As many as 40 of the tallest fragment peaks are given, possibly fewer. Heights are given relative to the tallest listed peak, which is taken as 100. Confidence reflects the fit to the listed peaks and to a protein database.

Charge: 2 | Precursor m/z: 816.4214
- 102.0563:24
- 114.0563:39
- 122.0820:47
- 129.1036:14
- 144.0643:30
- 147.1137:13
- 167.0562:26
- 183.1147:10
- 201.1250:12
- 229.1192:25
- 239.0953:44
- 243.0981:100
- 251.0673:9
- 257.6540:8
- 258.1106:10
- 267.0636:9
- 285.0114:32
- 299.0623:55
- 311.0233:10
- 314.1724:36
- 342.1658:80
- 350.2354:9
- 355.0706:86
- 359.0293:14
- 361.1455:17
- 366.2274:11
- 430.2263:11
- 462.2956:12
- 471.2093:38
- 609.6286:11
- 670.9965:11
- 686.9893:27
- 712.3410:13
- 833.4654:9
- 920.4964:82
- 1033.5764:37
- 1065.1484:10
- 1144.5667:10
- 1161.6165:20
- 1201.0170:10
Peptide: (+42.01)-AEVEQLSEELTTLK (almost certain, 99%)
Formula: C70H118N16O28
Calculated monoisotopic mass: 1630.8301 Da
Precursor mass error: -1.2 ppm
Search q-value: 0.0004
Observed mass: 1630.828 Da
Order not fixed by the main ion series: E8-L10, T11-L13
Assigned peaks: b2 = 243.0981; y8 = 920.4964; b3 = 342.1658; b1 = 114.0563; b4 = 471.2093; y9 = 1033.5764; a3 = 314.1724; internal-EV = 229.1192; Imm-E = 102.0563; y10 = 1161.6165; y1-H2O = 129.1036; b6 = 712.3410; y1 = 147.1137; y4 = 462.2956; internal-LS = 201.1250; internal-EQ = 258.1106; internal-LS-H2O = 183.1147; y7 = 833.4654

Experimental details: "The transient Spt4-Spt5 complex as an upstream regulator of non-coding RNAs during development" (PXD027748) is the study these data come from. Taxon: Paramecium tetraurelia. Cleavage enzyme: trypsin. Acquisition instrument: Q Exactive.